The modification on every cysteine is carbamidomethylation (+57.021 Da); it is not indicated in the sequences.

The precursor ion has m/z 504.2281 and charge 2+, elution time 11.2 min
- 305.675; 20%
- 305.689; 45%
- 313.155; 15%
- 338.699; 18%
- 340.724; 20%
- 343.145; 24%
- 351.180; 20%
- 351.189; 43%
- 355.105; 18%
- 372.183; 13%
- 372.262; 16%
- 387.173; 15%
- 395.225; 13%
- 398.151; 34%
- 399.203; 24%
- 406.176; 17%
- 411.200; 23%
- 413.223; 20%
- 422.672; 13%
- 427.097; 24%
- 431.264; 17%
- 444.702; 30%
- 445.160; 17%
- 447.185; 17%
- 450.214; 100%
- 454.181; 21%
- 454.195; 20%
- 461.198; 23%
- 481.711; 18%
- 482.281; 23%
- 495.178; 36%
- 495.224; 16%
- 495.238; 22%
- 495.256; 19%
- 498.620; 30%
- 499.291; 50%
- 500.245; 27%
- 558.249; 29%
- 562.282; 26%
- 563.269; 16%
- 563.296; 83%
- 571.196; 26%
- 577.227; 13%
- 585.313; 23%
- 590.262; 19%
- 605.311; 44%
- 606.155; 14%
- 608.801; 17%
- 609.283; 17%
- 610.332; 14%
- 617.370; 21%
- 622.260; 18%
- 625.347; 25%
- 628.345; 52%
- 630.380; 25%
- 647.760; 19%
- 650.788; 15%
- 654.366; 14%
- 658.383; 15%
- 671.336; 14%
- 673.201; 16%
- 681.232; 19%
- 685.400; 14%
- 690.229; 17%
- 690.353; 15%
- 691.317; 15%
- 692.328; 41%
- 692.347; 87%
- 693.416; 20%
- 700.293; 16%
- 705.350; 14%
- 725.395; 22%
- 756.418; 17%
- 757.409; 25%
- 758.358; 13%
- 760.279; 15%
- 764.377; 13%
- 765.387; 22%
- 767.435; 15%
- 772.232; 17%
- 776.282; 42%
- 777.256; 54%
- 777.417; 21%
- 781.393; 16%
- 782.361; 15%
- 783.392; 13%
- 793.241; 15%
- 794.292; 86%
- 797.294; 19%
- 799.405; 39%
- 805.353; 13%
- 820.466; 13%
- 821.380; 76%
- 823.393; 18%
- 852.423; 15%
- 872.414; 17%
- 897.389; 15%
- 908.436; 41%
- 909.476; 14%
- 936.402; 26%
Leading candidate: ADEELM[+15.9949]QR
Posterior probability: 95%
Formula: C39H66N12O17S | Calculated monoisotopic mass: 1006.4390 Da | Precursor error: +2.7 ppm | Share of listed intensity explained: 21% | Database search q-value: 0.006 | Protein's organism: Chlamydomonas reinhardtii | Order not shown by the fragments: M6-R8
Ion assignments: y6++ at 411.200, b4 at 445.160, y3 at 450.214, p-H2O++ at 495.224, b5 at 558.249, y4 at 563.296, y5-CH4SO at 628.345, y5 at 692.347, y6 at 821.380, y7-CH4SO at 872.414, y7 at 936.402

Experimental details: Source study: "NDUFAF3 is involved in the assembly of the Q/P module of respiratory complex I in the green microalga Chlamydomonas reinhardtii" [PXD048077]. Species: Chlamydomonas reinhardtii. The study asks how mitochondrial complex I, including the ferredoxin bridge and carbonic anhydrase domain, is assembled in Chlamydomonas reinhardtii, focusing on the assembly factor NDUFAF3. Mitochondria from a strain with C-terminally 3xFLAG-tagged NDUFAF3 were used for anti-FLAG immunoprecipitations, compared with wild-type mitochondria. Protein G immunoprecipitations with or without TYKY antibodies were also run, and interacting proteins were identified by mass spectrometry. Conditions of this sample: material: purified mitochondria; extract: immunoprecipitation eluate. The enzyme used for digestion was trypsin. The spectra were recorded on Q Exactive.